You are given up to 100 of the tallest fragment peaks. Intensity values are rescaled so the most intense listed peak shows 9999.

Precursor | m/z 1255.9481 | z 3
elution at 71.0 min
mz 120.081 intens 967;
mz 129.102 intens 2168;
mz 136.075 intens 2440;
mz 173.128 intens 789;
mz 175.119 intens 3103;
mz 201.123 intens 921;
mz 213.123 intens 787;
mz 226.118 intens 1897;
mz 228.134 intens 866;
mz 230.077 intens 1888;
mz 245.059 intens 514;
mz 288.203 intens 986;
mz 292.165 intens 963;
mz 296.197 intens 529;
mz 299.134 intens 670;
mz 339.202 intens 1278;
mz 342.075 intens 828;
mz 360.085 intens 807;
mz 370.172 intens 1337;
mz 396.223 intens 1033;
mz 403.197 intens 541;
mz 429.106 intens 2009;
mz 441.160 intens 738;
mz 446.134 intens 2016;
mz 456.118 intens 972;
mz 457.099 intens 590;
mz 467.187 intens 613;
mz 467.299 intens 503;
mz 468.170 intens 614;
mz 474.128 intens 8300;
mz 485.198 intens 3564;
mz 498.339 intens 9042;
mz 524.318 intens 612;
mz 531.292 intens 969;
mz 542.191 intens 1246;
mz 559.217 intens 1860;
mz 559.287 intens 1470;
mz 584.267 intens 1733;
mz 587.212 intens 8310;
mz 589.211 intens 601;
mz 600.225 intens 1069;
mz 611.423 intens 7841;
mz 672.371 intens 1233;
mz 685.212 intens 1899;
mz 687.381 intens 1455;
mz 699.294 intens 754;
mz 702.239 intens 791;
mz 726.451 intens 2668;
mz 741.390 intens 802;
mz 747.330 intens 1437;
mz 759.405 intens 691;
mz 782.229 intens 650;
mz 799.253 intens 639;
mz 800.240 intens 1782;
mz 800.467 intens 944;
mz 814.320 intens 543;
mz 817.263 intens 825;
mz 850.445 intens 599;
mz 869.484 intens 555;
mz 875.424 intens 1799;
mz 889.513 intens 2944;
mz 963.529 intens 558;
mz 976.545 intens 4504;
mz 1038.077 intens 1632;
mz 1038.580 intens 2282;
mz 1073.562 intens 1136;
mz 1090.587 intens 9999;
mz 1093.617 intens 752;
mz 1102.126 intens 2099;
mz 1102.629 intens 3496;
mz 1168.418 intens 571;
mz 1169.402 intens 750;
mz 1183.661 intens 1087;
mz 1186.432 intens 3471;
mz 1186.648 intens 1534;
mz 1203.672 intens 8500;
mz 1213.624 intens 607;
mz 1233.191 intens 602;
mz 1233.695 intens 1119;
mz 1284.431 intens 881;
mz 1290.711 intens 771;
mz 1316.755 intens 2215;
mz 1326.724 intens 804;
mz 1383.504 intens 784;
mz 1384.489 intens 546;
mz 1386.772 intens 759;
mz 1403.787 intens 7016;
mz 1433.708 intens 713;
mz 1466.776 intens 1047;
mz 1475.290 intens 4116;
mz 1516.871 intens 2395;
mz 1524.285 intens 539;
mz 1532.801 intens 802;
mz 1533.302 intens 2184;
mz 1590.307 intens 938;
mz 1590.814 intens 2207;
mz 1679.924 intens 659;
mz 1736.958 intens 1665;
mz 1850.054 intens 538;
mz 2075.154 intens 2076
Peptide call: C[+39.9949]TDNLDDPSNADVYKPQLGYISILNSYDLPILR (0.75)
Measured neutral mass: 3764.822 Da
Ion assignments:
mz,ion
136.075,Y immonium
173.128,internal IS-CO
175.119,y1
201.123,internal IS
226.118,internal PQ
228.134,internal NL
230.077,internal DN
245.059,b2
288.203,y2
292.165,internal YK
299.134,internal PSN
339.202,internal PQL
342.075,b3-H2O
360.085,b3
370.172,internal PSNA
396.223,internal PQLG
446.134,a4
456.118,b4-H2O
457.099,b4-NH3
467.299,internal KPQL
474.128,b4
485.198,internal PSNAD
498.339,y4
559.217,a5
559.287,internal PQLGY
584.267,internal PSNADV
587.212,b5
611.423,y5
672.371,internal PQLGYI
685.212,b6-NH3
702.239,b6
726.451,y6
799.253,b7-H2O
800.240,b7-NH3
817.263,b7
889.513,y7
976.545,y8
1038.077,y18++
1038.580,y18++ isotope
1073.562,y9-NH3
1090.587,y9
1093.617,y19-NH3++
1102.126,y19++
1102.629,y19++ isotope
1168.418,b11-H2O
1169.402,b11-NH3
1183.661,y20++
1186.432,b11
1186.648,y10-NH3
1203.672,y10
1233.191,y21++
1233.695,y21++ isotope
1284.431,b12-NH3
1290.711,y22++
1316.755,y11
1383.504,b13-NH3
1386.772,y12-NH3
1403.787,y12
1466.776,y26-NH3++
1475.290,y26++
1516.871,y13
1524.285,y27-NH3++
1532.801,y27++
1533.302,y27++ isotope
1590.307,y28++
1590.814,y28++ isotope
1679.924,y14
1736.958,y15
1850.054,y16
2075.154,y18

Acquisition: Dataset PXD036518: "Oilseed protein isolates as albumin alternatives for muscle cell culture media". Sample details: organism: Brassica napus; material: rapeseed protein isolate; extract: alkaline extraction, acid precipitation, soluble at pH 7.2, ultrafiltration 3 kDa. The protease used was trypsin. Spectra were recorded on Orbitrap Exploris 480 using HCD fragmentation.